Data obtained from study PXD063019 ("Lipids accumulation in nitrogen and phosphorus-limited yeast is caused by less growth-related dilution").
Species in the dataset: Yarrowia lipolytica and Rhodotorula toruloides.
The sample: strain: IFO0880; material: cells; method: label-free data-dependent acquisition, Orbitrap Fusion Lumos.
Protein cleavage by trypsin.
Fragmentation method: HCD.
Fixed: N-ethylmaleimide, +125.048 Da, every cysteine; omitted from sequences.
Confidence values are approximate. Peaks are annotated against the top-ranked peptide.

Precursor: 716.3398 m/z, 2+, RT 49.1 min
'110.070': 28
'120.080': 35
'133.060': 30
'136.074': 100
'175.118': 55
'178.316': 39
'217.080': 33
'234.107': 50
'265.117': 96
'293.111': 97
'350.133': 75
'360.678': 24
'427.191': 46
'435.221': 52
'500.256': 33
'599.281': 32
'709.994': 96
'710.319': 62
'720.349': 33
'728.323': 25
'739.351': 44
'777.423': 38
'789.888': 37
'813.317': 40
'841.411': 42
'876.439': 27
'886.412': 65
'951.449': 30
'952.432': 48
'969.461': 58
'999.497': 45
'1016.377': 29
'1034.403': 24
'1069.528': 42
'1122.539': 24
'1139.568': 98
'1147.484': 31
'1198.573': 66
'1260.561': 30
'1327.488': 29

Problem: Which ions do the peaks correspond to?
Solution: 133.060 y1, 234.107 y2, 599.281 y5, 728.323 y6, 841.411 y7, 969.461 y8, 1139.568 y10, 293.111 b2, 350.133 b3, 1069.528 b9, 1198.573 b10, 217.080 y2-NH3, 710.319 y6-H2O, 951.449 y8-H2O, 952.432 y8-NH3, 1122.539 y10-NH3, 265.117 a2, 110.070 immonium H, 136.074 immonium Y

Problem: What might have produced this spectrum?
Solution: YEGIQLEHVETN
ID confidence: very strong
Runners-up: none in contention

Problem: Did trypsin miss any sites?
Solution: Missed sites: 0.

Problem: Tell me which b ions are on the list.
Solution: b2, b3, b9 and b10.